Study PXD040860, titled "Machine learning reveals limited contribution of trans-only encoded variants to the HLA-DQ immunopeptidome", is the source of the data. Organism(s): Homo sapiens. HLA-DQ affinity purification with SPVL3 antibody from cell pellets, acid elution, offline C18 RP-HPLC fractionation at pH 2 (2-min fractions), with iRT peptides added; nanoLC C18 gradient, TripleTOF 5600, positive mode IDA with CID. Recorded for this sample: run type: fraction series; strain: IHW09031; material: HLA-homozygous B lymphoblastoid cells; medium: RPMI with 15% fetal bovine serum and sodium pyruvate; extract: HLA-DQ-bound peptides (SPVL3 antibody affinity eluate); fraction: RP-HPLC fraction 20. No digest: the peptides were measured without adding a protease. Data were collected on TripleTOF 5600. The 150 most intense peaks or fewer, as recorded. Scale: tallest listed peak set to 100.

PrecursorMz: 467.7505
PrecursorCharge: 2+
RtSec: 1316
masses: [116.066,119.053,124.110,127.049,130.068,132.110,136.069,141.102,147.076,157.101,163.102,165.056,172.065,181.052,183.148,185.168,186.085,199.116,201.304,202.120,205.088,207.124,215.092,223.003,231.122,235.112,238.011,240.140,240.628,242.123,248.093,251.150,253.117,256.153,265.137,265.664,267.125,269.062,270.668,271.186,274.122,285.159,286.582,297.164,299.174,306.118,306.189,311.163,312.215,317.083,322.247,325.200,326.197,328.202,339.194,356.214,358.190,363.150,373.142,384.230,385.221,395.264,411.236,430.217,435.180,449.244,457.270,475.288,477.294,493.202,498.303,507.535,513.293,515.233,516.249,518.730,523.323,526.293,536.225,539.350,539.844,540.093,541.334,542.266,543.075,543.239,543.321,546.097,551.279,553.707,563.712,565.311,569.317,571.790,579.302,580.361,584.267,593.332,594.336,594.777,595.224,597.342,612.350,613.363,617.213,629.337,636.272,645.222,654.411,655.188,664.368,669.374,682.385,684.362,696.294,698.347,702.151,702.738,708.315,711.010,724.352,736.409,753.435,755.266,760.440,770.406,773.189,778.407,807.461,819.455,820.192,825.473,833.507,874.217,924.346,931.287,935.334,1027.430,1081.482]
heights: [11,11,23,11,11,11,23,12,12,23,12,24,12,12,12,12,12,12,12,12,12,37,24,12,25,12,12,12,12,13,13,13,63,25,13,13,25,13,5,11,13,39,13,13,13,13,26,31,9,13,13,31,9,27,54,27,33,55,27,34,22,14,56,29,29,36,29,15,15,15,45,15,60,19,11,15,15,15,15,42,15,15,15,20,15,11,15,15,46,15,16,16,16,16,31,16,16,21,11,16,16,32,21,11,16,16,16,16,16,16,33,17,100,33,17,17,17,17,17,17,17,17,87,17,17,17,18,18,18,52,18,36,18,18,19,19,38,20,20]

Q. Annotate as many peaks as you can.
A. 253.12 is y2, 551.28 is y6, 778.41 is y9, 157.10 is b2, 285.16 is b4, 384.23 is b5, 569.32 is b8, 682.39 is b9, 753.44 is b10, 235.11 is y2-H2O, 664.37 is b9-H2O

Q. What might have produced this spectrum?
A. GVAGVGAGLAY
Confidence: strong

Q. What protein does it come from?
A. Induced myeloid leukemia cell differentiation protein Mcl-1 (MCL1, Q07820), residues 337 to 347.